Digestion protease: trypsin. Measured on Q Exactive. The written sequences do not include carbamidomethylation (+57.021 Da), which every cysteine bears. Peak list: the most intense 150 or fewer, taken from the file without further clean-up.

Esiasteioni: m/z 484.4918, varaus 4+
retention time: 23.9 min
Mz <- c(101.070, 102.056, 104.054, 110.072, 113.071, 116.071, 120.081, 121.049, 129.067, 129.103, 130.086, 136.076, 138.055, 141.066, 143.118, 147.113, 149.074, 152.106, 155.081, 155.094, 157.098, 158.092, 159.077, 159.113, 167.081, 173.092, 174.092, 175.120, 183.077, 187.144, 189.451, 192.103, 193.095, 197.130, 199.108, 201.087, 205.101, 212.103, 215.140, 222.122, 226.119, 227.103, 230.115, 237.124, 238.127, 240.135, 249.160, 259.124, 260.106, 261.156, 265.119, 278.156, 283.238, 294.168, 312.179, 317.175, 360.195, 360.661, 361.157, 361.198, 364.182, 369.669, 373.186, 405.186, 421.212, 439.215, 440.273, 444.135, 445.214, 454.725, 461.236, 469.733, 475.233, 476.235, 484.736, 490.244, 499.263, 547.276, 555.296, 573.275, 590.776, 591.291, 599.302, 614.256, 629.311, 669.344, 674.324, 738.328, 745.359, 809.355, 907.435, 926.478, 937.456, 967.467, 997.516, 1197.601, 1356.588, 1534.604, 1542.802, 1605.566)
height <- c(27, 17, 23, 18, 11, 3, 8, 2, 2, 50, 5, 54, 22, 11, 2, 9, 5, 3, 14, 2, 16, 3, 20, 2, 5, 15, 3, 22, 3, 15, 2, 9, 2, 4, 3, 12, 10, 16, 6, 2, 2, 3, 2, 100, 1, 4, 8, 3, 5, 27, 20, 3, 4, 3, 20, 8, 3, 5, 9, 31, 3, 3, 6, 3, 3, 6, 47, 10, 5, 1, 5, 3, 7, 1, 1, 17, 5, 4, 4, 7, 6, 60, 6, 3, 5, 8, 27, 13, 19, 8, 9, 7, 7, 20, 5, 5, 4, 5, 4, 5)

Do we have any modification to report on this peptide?
No, nothing to report.

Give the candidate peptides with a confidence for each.
TYLTMQAEAEKNDHRK, probability 99%

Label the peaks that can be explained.
237.124 = a2 | 136.076 = imm Y | 129.103 = y1-H2O | 440.273 = y3 | 101.070 = imm Q | 104.054 = imm M | 265.119 = b2 | 110.072 = imm H | 102.056 = imm E | 147.113 = y1 | 361.157 = internal TMQ | 669.344 = y5 | 926.478 = y7 | 599.302 = y10^2+ | 499.263 = y8^2+ | 130.086 = y1-NH3 | 461.236 = b4-H2O | 997.516 = y8 | 1197.601 = y10 | 555.296 = y4 | 278.156 = y4^2+ | 360.195 = b3-H2O | 238.127 = a2 isotope
Likely co-fragmented peptide: ASAM[Oxidation]TEWR (2+), giving 159.077 = b2 | 175.120 = y1 | 230.115 = b3 | 361.198 = y2 | 490.244 = y3 | 591.291 = y4 | 738.328 = y5